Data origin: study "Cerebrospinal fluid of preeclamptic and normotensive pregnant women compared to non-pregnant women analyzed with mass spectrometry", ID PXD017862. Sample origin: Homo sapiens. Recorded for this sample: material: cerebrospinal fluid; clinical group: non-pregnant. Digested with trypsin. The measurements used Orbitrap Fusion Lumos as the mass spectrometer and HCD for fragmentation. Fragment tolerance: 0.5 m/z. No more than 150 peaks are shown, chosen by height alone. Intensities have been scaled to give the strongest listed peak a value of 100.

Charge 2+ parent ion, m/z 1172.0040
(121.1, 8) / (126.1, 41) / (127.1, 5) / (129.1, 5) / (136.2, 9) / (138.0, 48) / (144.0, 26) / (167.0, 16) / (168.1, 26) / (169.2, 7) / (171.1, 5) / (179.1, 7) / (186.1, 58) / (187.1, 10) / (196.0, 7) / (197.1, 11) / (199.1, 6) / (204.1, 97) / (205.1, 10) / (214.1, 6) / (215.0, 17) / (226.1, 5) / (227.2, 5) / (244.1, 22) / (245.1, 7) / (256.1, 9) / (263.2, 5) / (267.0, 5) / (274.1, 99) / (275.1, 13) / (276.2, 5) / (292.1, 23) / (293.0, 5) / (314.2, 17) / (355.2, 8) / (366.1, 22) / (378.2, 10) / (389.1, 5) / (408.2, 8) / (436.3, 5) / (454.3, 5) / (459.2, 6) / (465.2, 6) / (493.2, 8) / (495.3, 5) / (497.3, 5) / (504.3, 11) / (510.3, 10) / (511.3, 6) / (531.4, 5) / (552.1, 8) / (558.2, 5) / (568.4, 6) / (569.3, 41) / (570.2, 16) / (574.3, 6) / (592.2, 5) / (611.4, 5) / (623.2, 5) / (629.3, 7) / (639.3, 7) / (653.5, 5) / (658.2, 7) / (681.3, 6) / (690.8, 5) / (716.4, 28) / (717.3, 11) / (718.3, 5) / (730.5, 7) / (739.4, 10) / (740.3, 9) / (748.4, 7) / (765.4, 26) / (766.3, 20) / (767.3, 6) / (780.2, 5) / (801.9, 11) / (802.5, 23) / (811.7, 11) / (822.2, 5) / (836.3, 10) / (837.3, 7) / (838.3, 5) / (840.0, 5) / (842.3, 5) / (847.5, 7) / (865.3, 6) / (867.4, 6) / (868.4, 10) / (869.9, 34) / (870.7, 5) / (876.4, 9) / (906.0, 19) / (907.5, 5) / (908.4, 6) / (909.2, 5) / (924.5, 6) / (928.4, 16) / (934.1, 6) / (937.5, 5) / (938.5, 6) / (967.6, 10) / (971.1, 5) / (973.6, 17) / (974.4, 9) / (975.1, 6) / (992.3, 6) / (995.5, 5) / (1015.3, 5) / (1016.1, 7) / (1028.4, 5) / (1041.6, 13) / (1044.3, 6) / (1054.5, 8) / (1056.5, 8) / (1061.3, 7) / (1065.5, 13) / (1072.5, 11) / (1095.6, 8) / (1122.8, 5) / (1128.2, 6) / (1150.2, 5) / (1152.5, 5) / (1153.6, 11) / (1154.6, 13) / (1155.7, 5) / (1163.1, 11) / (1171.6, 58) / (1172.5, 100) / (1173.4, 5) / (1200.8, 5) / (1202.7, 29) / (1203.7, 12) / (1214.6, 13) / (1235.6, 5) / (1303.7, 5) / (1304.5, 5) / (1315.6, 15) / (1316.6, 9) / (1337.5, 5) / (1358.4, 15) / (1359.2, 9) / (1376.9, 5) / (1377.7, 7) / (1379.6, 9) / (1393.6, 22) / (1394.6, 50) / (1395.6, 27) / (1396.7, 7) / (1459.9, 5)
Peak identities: 244.1 is y2; 510.3 is y4; 639.3 is y5; 868.4 is y7; 967.6 is y8; 1054.5 is y9; 1214.6 is y10; 1315.6 is y11; 876.4 is y15^2; 215.0 is b2; 314.2 is b3; 592.2 is b5; 865.3 is b8; 1028.4 is b9; 129.1 is y1-H2O; 226.1 is y2-H2O; 227.2 is y2-NH3; 355.2 is y3-H2O; 493.2 is y4-NH3; 197.1 is b2-H2O; 459.2 is b4-H2O; 574.3 is b5-H2O; 1358.4 is b12-H2O; 1163.1 is prec-H2O^2; 136.2 is imm. Y; 1316.6 is y11 M+1; 1359.2 is b12-H2O M+1
Peptide call: VDVYDEGSYTC[+57.0215]SVQTQ[+0.9840]HEPK
Confidence in the match: favoured
Competing matches: VDVYDEGSYTC[+57.0215]SVQ[+0.9840]TQHEPK, outside chance
From protein: Limbic system-associated membrane protein (LSAMP, Q13449) | Measured neutral mass: 2341.993 Da